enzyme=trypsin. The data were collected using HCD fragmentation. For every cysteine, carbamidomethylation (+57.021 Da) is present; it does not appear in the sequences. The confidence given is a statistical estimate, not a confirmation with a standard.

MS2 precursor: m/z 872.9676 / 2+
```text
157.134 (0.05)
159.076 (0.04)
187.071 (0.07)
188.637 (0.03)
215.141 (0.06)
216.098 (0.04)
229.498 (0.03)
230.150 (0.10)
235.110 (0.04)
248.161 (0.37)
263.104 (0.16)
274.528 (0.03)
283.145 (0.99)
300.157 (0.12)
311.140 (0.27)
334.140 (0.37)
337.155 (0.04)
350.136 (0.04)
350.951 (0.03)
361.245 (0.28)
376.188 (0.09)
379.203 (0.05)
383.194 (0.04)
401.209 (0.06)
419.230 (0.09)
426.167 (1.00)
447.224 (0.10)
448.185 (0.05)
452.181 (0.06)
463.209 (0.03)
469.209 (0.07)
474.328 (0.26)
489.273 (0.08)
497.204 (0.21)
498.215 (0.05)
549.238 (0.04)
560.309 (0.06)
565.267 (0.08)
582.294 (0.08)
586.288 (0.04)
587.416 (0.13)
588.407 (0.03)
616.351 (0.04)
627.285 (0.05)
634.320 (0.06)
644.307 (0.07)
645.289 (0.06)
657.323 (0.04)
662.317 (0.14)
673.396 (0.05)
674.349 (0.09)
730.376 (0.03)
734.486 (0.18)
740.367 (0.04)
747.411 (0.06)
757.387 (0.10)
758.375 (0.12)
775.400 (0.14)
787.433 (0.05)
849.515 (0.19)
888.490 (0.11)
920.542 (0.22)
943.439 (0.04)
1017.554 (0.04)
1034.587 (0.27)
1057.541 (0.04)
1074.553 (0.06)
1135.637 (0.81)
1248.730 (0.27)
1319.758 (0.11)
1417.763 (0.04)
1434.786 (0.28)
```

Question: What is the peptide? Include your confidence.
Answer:
1. YFDALTNADFLLITK | 99%

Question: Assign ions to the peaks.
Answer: internal DA-CO = 159.076 | internal DA = 187.071 | internal LT = 215.141 | internal TN = 216.098 | y2-H2O = 230.150 | internal FD-CO = 235.110 | y2 = 248.161 | internal FD = 263.104 | a2 = 283.145 | internal DAL = 300.157 | b2 = 311.140 | internal FDA = 334.140 | y3 = 361.245 | internal DFL = 376.188 | b3 = 426.167 | internal FDAL = 447.224 | internal NADF = 448.185 | a4 = 469.209 | y4 = 474.328 | internal DFLL = 489.273 | b4 = 497.204 | y5 = 587.416 | y11-NH3++ = 616.351 | y6 = 734.486 | y7 = 849.515 | y8 = 920.542 | y9-NH3 = 1017.554 | y9 = 1034.587 | y10 = 1135.637 | y11 = 1248.730 | y12 = 1319.758 | y13-NH3 = 1417.763 | y13 = 1434.786

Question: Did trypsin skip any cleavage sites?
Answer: Missed sites: 0.